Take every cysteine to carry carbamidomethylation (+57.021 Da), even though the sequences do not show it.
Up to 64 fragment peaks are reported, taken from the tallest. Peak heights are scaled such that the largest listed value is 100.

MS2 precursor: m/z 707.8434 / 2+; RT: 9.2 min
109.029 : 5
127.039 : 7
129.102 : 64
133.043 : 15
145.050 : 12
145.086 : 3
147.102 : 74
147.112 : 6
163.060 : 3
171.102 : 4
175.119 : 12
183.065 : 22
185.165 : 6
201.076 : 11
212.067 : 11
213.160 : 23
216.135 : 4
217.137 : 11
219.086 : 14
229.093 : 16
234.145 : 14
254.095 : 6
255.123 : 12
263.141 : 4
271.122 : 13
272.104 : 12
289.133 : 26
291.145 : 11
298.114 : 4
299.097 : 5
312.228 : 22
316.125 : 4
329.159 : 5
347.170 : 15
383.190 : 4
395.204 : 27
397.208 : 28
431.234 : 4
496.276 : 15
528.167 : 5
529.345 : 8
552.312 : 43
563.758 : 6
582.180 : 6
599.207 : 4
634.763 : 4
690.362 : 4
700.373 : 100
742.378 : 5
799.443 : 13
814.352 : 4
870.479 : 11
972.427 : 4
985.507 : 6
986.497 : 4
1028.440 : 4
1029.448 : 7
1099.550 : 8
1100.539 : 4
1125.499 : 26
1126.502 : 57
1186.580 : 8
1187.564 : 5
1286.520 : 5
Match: NNSNDAVPATAAGGR
Conf.: 90%
Next best: none close
Chemical formula: C55H91N21O23; Calculated monoisotopic mass: 1413.6597 Da; Precursor mass error: +8.9 ppm; Observed mass: 1413.672 Da
Peak identities:
175.119	y1
431.234	y5
700.373	y8
799.443	y9
870.479	y10
985.507	y11
1099.550	y12
1186.580	y13
229.093	b2
316.125	b3
1126.502	b12
212.067	b2-NH3
298.114	b3-H2O
299.097	b3-NH3
528.167	b5-NH3
599.207	b6-NH3
383.190	int DAVP

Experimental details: Sample from Chlamydomonas reinhardtii. Conditions of this sample: strain: 21gr (CC-1690, mt+); genotype: wild type; material: cilia. Cleavage enzyme: trypsin. For these measurements the instrument was Q Exactive HF and fragmentation was done by HCD.